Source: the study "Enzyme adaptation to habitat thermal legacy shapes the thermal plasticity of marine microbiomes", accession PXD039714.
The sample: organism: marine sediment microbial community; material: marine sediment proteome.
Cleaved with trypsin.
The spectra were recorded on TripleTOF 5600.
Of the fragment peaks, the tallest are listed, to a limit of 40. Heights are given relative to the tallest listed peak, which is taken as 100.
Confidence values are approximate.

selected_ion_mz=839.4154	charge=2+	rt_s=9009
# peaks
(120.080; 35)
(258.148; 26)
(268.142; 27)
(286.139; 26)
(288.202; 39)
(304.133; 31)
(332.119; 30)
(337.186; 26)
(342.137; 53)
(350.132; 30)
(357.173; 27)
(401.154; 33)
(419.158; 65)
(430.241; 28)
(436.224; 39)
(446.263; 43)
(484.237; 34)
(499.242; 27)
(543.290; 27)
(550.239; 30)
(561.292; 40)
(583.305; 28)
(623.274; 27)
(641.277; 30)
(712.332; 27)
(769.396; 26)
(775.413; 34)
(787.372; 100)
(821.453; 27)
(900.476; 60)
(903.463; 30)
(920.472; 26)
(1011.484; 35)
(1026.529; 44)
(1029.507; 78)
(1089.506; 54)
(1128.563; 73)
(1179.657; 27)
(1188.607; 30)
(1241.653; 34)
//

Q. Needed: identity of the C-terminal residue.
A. It is lysine (K).

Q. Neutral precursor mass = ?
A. 1676.816 Da, obtained as 2 × (m/z − 1.00728).

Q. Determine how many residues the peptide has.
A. 15 residues.

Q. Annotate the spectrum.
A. {"446.263": "y4", "561.292": "y5", "787.372": "y7", "900.476": "y8", "1029.507": "y9", "1128.563": "y10", "1241.653": "y11", "350.132": "b3", "550.239": "b5", "258.148": "y2-H2O", "1011.484": "y9-H2O", "332.119": "b3-H2O", "419.158": "b4-H2O", "286.139": "internal DGL", "641.277": "internal PEDGLE", "120.080": "imm(F)"}

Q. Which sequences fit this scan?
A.
  DSFSLVELPEDGLEK - confident, 99%